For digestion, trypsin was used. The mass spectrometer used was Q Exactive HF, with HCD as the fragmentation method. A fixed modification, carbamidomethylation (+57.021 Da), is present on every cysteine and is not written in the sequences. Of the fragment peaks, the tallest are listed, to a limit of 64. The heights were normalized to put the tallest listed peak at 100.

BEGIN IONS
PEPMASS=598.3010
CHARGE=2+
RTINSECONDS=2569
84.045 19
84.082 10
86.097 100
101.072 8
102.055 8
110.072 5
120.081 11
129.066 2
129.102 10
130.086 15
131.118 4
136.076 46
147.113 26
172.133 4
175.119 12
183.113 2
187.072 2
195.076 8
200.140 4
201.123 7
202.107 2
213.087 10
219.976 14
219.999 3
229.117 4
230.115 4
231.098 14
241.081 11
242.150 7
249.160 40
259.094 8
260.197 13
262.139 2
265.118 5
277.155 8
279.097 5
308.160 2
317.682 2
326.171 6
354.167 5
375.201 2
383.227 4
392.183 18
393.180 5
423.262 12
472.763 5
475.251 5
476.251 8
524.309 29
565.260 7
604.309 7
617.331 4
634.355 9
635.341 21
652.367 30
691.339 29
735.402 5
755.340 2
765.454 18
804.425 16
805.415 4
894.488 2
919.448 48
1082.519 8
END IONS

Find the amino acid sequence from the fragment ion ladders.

With a charge of 2+, the precursor at m/z 598.3010 amounts to 1194.587 Da as a neutral molecule.

y series (read from the C-terminus; start 19.018, water plus a proton):
y1 175.119: +156.101 = R
y3 375.201: +200.082 = a mass that would fit A + E
y4 476.251: +101.050 = T
y5 604.309: +128.058 = Q
y6 691.339: +87.030 = S
y7 804.425: +113.086 = L/I
y8 919.448: +115.023 = D
y9 1082.519: +163.071 = Y
Gap from the last y ion to MH+: 113.08 = L/I

b-ion series, N-terminus onward, starting at 1.007 (a proton):
b2 277.155: +276.148 = a mass that would fit L/I + Y
b3 392.183: +115.028 = D

Result: LYDLSQT[200.082 Da]R, incomplete where a mass is shown. L is written for L/I.

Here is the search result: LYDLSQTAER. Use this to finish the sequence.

200.082 Da is AE, whose residues add up to 200.080.
The whole peptide comes to 1194.588 Da, against 1194.587 measured.

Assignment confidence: 99%
Peak labels: imm(E-H2O) (84.045); imm(L/I) (86.097); imm(Q) (101.072); imm(E) (102.055); imm(Y) (136.076); y1 (175.119); int(LS-H2O) (183.113); int(LS) (201.123); int(QT) (230.115); a2 (249.160); b2 (277.155); int(YD) (279.097); y3 (375.201); b3 (392.183); y4 (476.251); y5 (604.309); y6 (691.339); y7 (804.425); y8 (919.448); y9 (1082.519)